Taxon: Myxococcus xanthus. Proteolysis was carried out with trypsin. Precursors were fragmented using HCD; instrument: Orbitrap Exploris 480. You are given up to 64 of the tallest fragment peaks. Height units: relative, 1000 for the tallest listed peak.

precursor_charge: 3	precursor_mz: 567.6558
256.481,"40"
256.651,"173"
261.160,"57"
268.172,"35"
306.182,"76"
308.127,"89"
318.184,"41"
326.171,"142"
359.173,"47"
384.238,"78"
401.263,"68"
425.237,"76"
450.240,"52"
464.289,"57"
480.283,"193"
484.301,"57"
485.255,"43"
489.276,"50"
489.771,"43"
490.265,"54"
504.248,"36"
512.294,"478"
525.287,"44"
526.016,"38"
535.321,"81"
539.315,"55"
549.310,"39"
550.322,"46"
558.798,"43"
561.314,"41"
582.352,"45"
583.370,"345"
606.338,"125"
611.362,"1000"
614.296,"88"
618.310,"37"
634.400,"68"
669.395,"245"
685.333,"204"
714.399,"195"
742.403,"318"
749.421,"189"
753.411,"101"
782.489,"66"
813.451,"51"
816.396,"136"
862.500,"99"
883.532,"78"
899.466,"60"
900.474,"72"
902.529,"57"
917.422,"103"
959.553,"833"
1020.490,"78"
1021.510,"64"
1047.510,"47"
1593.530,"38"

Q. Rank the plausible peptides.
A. RGGLQVMPLDVAAFVK
Confidence: 0.99

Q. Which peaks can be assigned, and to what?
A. 464.289 (y4) | 535.321 (y5) | 634.400 (y6) | 749.421 (y7) | 862.500 (y8) | 959.553 (y9) | 480.283 (y9²⁺) | 384.238 (b4) | 512.294 (b5) | 256.651 (b5²⁺) | 611.362 (b6) | 306.182 (b6²⁺) | 742.403 (b7) | 525.287 (b10-H2O²⁺) | 484.301 (a5) | 583.370 (a6) | 318.184 (AFV internal) | 326.171 (PLD internal) | 359.173 (QVM internal) | 425.237 (PLDV internal)

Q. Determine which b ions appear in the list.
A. b4, b5, b6 and b7.